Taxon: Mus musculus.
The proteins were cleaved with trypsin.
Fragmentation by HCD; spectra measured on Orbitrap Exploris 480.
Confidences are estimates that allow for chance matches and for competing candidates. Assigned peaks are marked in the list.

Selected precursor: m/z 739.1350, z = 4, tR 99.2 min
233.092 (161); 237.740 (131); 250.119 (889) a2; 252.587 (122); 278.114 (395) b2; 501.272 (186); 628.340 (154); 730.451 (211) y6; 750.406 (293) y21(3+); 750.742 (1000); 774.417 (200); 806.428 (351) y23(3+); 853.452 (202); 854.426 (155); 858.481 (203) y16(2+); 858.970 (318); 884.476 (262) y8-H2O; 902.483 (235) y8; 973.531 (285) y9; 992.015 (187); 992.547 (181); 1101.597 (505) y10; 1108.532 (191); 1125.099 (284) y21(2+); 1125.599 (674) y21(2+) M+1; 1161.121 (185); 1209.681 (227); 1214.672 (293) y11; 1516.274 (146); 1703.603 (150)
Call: NYTGTPAPGLHEGPPLHIQAGDTVELLR
Assignment confidence: very likely
PTMs: none; Precursor error: +0.5 ppm; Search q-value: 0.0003; Protein match: Guanine nucleotide exchange factor VAV3 (Vav3, Q9R0C8); Protein's organism: Mus musculus; Observed mass: 2952.511 Da